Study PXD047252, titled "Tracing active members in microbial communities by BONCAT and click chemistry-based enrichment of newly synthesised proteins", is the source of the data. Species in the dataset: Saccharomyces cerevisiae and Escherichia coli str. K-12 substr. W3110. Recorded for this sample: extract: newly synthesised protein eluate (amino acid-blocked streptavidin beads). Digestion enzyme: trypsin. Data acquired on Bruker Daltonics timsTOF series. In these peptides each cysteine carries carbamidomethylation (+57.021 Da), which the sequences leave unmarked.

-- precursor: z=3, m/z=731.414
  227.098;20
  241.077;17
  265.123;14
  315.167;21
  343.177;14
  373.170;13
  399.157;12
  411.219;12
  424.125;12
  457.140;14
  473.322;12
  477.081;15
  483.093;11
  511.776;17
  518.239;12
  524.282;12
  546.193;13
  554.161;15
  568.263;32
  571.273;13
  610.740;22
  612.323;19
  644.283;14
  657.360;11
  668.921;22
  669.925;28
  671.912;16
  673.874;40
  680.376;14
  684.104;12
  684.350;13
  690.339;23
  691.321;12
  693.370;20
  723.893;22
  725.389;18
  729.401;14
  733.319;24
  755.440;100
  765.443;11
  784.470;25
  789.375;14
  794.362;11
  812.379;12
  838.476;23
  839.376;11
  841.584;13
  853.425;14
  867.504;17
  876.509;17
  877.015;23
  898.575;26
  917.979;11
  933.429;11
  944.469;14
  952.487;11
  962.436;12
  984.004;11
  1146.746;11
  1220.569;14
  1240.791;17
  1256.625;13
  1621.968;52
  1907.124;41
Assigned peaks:
898.575  y8
668.921  y12++
1621.968  y15
1907.124  y18
571.273  b6
684.350  b7
867.504  y16-NH3++
Peptide call: GDLGVEIGDPELVGIQKALIR
Confidence: 90%
Monoisotopic mass: 2191.2212 Da
Matched intensity: 15%
Cleavages seen: 5 of 20
Species: Escherichia coli
Observed mass: 2191.220 Da
Order not shown by the fragments: G1-L3, G4-E6, G8-D9, P10-V13, G14-R21